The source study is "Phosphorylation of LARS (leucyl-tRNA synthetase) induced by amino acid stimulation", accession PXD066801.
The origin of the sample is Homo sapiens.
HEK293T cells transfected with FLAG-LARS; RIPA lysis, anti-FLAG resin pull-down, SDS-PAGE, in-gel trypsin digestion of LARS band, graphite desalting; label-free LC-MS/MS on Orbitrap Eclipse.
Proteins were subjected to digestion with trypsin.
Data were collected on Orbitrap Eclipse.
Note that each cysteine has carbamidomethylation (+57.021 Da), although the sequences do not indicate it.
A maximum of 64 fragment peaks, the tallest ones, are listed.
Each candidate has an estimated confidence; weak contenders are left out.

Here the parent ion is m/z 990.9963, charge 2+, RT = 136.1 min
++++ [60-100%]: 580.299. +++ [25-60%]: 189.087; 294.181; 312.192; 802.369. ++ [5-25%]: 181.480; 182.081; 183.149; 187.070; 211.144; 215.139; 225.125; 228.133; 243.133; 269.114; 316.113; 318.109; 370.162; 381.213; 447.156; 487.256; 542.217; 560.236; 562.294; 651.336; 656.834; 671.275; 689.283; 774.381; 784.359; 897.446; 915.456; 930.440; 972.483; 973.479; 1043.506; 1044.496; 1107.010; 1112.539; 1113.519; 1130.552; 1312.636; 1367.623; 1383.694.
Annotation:
- 182.081: y1
- 183.149: internal-PL-CO
- 187.070: internal-GE
- 189.087: internal-TS
- 211.144: internal-PL
- 215.139: a2
- 225.125: b2-H2O
- 243.133: b2
- 269.114: y2
- 294.181: internal-PLT-H2O
- 312.192: internal-PLT
- 316.113: internal-GEE
- 370.162: y3
- 447.156: internal-MGEE
- 560.236: b5
- 562.294: y5-H2O
- 580.299: y5
- 651.336: y6
- 671.275: b6-H2O
- 689.283: b6
- 784.359: b7-H2O
- 802.369: b7
- 897.446: b8-H2O
- 915.456: b8
- 972.483: b9
- 973.479: b9 13C
- 1043.506: b10
- 1112.539: b11-H2O
- 1130.552: b11
- 1312.636: b13-H2O
- 1383.694: b14-H2O
Candidates:
* ELMGEEILGASLSAPLTSY	confident
PTMs: none
Formula: C87H141N19O31S
Mass error: +1.0 ppm
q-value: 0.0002
Protein: Leucine--tRNA ligase, cytoplasmic (LARS1, Q9P2J5)
Location: 351-369
Protein's organism: Homo sapiens